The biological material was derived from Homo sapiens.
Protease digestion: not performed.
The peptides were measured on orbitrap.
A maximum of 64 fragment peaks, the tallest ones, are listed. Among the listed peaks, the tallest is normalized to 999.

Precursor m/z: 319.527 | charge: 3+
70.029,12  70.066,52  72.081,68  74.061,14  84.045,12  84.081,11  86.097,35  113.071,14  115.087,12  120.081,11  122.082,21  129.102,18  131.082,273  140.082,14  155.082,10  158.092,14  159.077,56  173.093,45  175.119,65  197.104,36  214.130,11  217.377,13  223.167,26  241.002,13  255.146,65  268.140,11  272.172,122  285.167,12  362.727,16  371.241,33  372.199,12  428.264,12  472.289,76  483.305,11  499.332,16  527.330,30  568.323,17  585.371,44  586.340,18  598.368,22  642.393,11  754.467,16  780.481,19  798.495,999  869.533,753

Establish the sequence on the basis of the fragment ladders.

Given a precursor m/z of 319.527 and a charge of 3+, the neutral mass equals 955.559 Da.

y series, read from the C-terminus, beginning at water plus a proton (19.018):
y1 175.119: +156.101 = R
y2 272.172: +97.053 = P
y3 371.241: +99.069 = V
y4 472.289: +101.048 = T
y5 585.371: +113.082 = L/I
y7 798.495: +213.124 = a gap that fits G + R, or N + V (order open)
y8 869.533: +71.038 = A
End of the y ladder to MH+: 87.03 = S

b series, N-terminal end first, starting from the mass of a proton (1.007):
b2 159.077: +158.070 = a gap that fits A + S, or G + T (order open)
b4 372.199: +213.122 = a gap that fits G + R, or N + V (order open)

That gives SA[213.122 Da]LTVPR; these steps do not settle the rest. Leu and Ile weigh the same, so both are written L.

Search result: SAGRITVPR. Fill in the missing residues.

213.122: GR, 213.123 by calculation
The peptide's calculated mass is 955.556 Da.

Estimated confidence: 0.99
Ion assignments: y1 (175.119), y2 (272.172), y3 (371.241), y4 (472.289), y5 (585.371), y7 (798.495), y8 (869.533), b2 (159.077), b4 (372.199), y1-NH3 (158.092), y2-NH3 (255.146), y6-NH3++ (362.727), y7-H2O (780.481), b6-H2O (568.323), a2 (131.082), internal GR (214.130), internal AGR (285.167), internal GRIT (428.264), Imm-P (70.066), Imm-V (72.081), Imm-T (74.061), Imm-L/I (86.097)